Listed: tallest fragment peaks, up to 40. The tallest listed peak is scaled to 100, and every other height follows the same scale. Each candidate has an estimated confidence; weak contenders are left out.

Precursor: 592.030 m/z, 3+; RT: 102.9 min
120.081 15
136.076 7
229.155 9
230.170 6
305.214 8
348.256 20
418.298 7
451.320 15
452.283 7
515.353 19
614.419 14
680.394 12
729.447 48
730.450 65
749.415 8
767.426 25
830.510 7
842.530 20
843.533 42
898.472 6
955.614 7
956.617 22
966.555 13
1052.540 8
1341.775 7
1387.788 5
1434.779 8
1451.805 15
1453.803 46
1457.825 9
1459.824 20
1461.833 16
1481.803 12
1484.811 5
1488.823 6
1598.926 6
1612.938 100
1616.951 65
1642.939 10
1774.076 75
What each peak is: whole tag at 305.214 | b1 at 418.298 | y1 at 451.320 | b6 at 966.555 | precursor at 1774.076
Best match: (tmtpro)-LVQLADMLLK(tmtpro) plus a sodium ion in place of a proton (+21.982 Da), site not determined
Chance of being right: 30%

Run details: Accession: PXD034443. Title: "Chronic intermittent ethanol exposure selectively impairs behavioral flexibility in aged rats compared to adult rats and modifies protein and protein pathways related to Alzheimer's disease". Sample organism: Rattus norvegicus. Conditions of this sample: material: hippocampus; time: aged (70 weeks old at start); tmt mix: ethanol gavage and water gavage rats; fraction: 24. The protease here was trypsin. The measurements were made on Q Exactive HF.